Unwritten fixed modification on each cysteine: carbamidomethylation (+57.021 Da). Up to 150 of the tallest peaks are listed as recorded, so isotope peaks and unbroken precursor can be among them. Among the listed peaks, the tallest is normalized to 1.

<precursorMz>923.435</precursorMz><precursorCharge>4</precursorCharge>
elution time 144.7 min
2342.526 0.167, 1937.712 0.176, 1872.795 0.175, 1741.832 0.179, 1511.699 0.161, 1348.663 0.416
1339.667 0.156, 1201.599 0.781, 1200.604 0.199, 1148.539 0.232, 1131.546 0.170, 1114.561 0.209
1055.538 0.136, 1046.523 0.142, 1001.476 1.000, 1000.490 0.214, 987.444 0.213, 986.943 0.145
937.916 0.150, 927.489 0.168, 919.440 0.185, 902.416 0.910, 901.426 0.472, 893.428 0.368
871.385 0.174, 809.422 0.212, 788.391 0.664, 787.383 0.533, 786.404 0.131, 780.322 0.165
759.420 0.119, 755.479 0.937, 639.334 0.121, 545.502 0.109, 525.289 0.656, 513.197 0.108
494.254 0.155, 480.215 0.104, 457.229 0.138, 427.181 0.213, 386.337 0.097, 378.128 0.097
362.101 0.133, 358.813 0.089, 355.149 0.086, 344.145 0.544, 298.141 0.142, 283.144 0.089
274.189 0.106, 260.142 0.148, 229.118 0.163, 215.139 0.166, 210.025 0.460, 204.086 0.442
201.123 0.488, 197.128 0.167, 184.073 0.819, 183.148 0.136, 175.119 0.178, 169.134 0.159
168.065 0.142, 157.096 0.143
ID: MKQTVEAMQTILDDLTMDDYFSIVDFN[Deamidated]HNVR
Estimated confidence: 80%
Peak annotations: 175.119 y(1), 197.128 int(TI-H2O), 201.123 int(TV), 215.139 int(TI), 229.118 int(VE), 260.142 b(2), 274.189 y(2), 344.145 int(LDD), 362.101 int(MDD), 378.128 int(DFN[Deamidated]), 457.229 int(ILDD), 513.197 int(DYFS), 525.289 y(4), 787.383 y(6), 788.391 b(7), 871.385 y(14)++, 901.426 b(8)-H2O, 902.416 y(7), 919.440 b(8), 987.444 y(16)++, 1001.476 y(8), 1114.561 y(9), 1148.539 b(10), 1201.599 y(10), 1348.663 y(11), 1511.699 y(12), 1872.795 y(15)

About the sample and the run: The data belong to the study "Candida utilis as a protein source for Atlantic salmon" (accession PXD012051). Source organism: Salmo salar. Conditions of this sample: material: blood plasma. The digesting enzyme was trypsin. The peptides were measured on Q Exactive.